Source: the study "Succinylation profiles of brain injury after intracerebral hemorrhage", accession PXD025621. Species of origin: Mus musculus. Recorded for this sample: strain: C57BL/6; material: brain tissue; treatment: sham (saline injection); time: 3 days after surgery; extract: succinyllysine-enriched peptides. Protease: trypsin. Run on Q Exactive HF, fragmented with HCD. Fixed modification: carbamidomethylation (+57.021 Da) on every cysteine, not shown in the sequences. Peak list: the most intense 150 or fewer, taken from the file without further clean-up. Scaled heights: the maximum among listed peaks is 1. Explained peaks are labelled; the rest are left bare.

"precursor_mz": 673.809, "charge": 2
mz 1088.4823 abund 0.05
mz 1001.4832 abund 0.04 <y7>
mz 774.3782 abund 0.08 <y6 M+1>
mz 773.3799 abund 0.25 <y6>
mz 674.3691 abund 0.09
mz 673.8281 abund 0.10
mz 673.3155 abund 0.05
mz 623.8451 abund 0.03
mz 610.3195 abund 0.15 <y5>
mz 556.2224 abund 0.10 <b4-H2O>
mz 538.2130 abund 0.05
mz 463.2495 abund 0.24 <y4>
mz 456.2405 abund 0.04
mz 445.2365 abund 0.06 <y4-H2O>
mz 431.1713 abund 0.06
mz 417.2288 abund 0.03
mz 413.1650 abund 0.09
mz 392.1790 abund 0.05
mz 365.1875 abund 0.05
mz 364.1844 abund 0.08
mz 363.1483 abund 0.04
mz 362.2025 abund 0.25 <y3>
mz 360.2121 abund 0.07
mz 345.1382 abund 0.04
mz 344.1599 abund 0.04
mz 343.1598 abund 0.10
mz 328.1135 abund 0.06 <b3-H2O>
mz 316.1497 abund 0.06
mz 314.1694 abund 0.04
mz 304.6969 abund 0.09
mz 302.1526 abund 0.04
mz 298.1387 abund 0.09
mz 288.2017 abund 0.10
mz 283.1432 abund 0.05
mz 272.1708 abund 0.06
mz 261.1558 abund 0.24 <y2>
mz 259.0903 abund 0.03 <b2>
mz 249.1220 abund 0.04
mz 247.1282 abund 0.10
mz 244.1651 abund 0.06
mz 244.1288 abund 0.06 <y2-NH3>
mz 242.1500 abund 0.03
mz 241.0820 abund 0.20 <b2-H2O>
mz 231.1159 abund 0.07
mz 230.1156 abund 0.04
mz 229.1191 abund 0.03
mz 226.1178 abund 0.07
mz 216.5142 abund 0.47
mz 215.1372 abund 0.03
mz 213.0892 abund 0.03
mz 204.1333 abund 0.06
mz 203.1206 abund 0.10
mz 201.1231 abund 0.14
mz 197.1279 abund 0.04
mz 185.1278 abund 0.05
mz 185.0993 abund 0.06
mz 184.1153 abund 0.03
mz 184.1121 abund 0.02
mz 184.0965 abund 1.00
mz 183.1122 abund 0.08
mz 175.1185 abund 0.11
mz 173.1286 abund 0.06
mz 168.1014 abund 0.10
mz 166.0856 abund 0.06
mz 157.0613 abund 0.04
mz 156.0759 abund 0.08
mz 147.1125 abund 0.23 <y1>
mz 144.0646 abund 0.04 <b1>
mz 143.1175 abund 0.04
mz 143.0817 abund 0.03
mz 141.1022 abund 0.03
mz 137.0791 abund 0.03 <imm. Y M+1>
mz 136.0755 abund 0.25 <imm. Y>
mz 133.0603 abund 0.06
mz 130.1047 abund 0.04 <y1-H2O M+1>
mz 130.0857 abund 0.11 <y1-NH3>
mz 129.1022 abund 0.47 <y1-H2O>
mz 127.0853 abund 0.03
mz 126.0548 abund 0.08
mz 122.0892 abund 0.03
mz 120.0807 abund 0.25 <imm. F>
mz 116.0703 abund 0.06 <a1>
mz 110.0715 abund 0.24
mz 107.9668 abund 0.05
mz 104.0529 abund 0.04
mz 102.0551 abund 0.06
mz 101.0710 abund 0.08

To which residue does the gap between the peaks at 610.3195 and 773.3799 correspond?
The observed gap, 163.0604, agrees with the residue mass of tyrosine (Y), 163.0633.

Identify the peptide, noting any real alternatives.
[Acetyl]-TDSK[Succinyl]YFTTNK
Match probability: 99%
Other candidates: none found

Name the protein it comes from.
AP-2 complex subunit beta (Ap2b1, Q9DBG3), residues 2 to 11.

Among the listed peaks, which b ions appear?
b1 and b2.

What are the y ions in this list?
y1, y2, y3, y4, y5, y6 and y7.

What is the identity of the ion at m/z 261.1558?
m/z 261.1558 is assigned as y2, that is, the last 2 residues (NK), charge 1+.